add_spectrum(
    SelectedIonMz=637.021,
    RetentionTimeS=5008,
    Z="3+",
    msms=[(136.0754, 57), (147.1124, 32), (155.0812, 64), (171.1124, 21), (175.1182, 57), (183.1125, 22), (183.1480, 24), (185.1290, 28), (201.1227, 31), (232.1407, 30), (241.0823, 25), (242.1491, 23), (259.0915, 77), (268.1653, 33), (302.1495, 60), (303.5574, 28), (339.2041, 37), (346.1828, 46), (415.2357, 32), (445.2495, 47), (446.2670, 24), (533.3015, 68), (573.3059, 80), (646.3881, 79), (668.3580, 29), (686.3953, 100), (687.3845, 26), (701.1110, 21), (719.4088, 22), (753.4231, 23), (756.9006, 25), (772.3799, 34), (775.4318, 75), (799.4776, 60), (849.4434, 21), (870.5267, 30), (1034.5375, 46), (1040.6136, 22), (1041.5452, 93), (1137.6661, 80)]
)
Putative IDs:
  EEVPGFIPGLAILQVGNR (confidence 99%)
PTMs: none; Calculated mass: 1908.0469 Da; Backbone bonds with an ion: 10 of 17; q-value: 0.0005; From protein: C-1-tetrahydrofolate synthase, cytoplasmic (MTHFD1, A4FUD0); Position in protein: 29-46; Protein's organism: Bos taurus; Residues whose order the peaks leave open: V3-I7, G9-L10, G16-N17
Assigned peaks: y1 = 175.12, b2-H2O = 241.08, internal GLA = 242.15, b2 = 259.09, internal IPG = 268.17, internal PGF = 302.15, internal PGLA = 339.20, y3 = 346.18, y4 = 445.25, y5 = 573.31, y6 = 686.40, y14-NH3(2+) = 719.41, b7 = 772.38, y7 = 799.48, y8 = 870.53, y10 = 1040.61, y11 = 1137.67

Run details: The sample is from Bos taurus. Sample details: strain: German Holstein; material: kidney cortex and medulla; medium: total mixed ration, 15% crude protein. Proteins were cut into peptides with trypsin. Recorded on Q Exactive HF.